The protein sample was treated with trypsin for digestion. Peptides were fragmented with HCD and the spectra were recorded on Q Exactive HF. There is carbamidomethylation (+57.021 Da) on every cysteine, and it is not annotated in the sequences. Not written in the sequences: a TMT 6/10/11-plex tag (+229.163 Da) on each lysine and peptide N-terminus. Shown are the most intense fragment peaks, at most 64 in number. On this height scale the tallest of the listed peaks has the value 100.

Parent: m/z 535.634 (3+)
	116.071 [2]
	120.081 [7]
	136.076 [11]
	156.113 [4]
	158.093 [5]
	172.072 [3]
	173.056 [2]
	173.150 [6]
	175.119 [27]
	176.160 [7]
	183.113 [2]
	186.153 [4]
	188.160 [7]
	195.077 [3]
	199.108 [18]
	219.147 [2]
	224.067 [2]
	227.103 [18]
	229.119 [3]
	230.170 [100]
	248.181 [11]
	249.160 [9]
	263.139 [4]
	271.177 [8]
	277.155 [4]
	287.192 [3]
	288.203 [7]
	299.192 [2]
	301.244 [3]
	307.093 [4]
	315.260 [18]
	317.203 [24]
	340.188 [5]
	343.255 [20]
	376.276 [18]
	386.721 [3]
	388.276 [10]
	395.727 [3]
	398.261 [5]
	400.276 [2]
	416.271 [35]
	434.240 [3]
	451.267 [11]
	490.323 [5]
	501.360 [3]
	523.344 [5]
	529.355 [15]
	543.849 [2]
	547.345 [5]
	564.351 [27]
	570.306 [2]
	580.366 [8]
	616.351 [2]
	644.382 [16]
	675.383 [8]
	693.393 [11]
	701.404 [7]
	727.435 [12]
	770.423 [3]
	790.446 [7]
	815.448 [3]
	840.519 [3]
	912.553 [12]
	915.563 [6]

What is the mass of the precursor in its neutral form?
That works out to 1603.880 Da: (m/z − 1.00728) × 3.

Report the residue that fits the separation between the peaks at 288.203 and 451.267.
Here the gap is 163.064, a match for tyrosine (Y) with its residue mass of 163.063.

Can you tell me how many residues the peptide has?
The peptide is 12 residues long.

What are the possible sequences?
SVLDGNPELYIR
Match confidence: 99%

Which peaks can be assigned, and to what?
175.119: y1, 288.203: y2, 451.267: y3, 564.351: y4, 693.393: y5, 790.446: y6, 395.727: y6++, 317.203: b1, 416.271: b2, 529.355: b3, 644.382: b4, 701.404: b5, 815.448: b6, 158.093: y1-NH3, 271.177: y2-NH3, 434.240: y3-NH3, 675.383: y5-H2O, 386.721: y6-H2O++, 398.261: b2-H2O, 388.276: a2, 501.360: a3, 172.072: internal GN, 173.056: internal DG, 199.108: internal PE-CO, 227.103: internal PE, 229.119: internal LD, 249.160: internal LY-CO, 277.155: internal LY, 340.188: internal PEL, 136.076: immonium Y, 230.170: tag ion

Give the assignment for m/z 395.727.
Peak m/z 395.727 -> y6++: the last 6 residues (PELYIR), charge 2+.